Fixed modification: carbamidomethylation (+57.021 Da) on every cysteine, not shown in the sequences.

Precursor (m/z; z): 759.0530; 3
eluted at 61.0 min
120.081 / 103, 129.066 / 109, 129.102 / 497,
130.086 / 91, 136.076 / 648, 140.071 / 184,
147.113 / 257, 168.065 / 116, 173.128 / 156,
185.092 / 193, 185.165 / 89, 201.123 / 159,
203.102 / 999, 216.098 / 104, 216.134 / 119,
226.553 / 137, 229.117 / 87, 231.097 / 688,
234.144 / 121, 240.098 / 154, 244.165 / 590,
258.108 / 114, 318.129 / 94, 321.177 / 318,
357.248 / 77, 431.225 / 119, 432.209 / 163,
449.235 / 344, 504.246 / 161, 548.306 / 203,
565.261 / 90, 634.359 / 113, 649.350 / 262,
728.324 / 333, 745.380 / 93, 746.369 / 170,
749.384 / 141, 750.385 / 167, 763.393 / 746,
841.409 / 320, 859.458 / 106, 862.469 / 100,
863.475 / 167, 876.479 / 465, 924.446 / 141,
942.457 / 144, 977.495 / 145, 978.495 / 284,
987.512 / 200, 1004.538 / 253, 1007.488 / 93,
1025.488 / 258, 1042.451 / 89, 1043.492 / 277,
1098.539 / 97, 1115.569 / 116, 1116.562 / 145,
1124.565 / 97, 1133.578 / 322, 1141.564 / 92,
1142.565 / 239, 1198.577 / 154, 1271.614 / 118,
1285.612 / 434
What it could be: {"SKGYEYITTVEQLNTVQSSK": "99%"}
Calculated mass: 2274.1380 Da; Mass error: -0.3 ppm; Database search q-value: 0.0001; Neutral mass: 2274.137 Da; Order taken from the database: S1-K2, G3-E5, T9-V10
What each peak is:
y1 147.113
y2 234.144
y3 321.177
y4 449.235
y5 548.306
y6 649.350
y7 763.393
y8 876.479
y9 1004.538
y10 1133.578
b2 216.134
b5 565.261
b6 728.324
b7 841.409
b8 942.457
b10 1142.565
b11 1271.614
y1-H2O 129.102
y1-NH3 130.086
y4-H2O 431.225
y4-NH3 432.209
y7-H2O 745.380
y7-NH3 746.369
y8-NH3 859.458
y9-NH3 987.512
y10-H2O 1115.569
b8-H2O 924.446
b9-H2O 1025.488
b10-H2O 1124.565
int. TV-CO 173.128
int. TT-H2O 185.092
int. TV 201.123
int. TT 203.102
int. NT 216.098
int. VE 229.117
int. EQ-H2O 240.098
int. EQ 258.108
imm(Y) 136.076
Likely interfering peptide: TESGYDLDYNLPK, 2+, precursor 757.85. Ions: b2 231.097, y2 244.165, b3 318.129, y3 357.248, y5 634.359, y6 749.384, y7 862.469, y8 977.495

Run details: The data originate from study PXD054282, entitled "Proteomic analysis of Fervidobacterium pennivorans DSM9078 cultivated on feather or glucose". The sample under study is from Fervidobacterium pennivorans DSM 9078. Conditions of this sample: strain: DSM 9078; genome: CP003260. The peptides result from digestion with trypsin. Run on Orbitrap Exploris 480.